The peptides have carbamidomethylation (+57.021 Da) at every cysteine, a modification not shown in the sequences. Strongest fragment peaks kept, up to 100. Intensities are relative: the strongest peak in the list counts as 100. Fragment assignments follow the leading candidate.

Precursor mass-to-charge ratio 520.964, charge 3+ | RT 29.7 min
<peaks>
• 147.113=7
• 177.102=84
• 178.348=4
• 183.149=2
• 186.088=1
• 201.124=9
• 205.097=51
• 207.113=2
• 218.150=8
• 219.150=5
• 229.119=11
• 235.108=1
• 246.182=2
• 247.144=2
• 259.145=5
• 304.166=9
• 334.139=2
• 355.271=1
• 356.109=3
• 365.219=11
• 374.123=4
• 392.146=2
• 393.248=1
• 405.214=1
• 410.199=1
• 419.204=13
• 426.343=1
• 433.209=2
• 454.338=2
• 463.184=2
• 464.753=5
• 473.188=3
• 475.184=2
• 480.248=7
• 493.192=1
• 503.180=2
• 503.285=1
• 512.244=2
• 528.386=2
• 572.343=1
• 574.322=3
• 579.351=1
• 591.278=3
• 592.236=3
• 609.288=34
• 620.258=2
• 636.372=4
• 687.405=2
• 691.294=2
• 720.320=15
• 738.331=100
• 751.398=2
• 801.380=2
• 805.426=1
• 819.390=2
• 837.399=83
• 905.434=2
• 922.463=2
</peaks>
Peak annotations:
147.11: y1 +K
246.18: y2 +V
393.25: y3 +F
579.35: y5 +VS
636.37: y6 +G
751.40: y7 +D
922.46: y9 +GN
355.27: b3 +KIL
454.34: b4 +V
905.43: y9-NH3
426.34: a4
Likeliest peptide: KILVGQGNDGVSFVK 90%
Modified residues: none
Calculated mass: 1559.8671 Da
Bond coverage: 9 of 14
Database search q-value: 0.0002
Probable second peptide in the scan: GFVEEDFAK, 2+, precursor 521.25. Ions: b2 205.10, y2 218.15, b3 304.17, y3 365.22, b4 433.21, y4 480.25, y5 609.29, y6 738.33, y7 837.40

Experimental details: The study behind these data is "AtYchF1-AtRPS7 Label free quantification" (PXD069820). The sample derives from Arabidopsis thaliana. Sample conditions: material: whole seedlings; time: 11 days old. Proteins were digested with trypsin. MS/MS on Orbitrap Fusion Lumos, fragmentation by HCD.